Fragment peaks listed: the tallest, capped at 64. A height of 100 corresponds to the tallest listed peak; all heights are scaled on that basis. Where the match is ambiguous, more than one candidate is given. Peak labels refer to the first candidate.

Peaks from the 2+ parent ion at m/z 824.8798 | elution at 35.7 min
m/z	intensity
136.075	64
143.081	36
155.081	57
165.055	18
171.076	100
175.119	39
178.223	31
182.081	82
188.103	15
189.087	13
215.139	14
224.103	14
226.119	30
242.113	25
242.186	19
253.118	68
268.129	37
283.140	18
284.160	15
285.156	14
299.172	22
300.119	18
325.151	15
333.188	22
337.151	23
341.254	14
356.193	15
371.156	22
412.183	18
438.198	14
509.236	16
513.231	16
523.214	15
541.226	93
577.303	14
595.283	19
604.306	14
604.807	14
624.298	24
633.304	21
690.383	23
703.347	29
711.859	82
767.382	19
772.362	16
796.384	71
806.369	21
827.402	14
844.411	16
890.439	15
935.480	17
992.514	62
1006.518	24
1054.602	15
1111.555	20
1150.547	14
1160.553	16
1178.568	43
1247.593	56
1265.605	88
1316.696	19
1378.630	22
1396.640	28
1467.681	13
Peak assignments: 182.081 [y1], 253.118 [y2], 242.186 [b2], 341.254 [b3], 690.383 [b6], 935.480 [b9], 1006.518 [b10], 1178.568 [b12], 1265.605 [b13], 633.304 [b13++], 1396.640 [b14], 1467.681 [b15], 1160.553 [b12-H2O], 1247.593 [b13-H2O], 624.298 [b13-H2O++], 1378.630 [b14-H2O], 136.075 [imm. Y]
Call: LKVEGYSGTAGDSMAY
Match confidence: 99%
Chemical formula: C71H109N17O26S
Calculated mass: 1647.7450 Da
Precursor mass error: +0.0 ppm
Organism: Homo sapiens
Cleavage: one end was not made by the enzyme
Residues whose order the peaks leave open: L1-K2, E4-Y6, S7-T9, G11-D12

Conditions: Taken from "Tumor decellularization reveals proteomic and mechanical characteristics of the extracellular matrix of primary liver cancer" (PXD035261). Organism(s): Homo sapiens. The digest was prepared with trypsin. Instrument used: Orbitrap Fusion Lumos. Fragmentation used: HCD.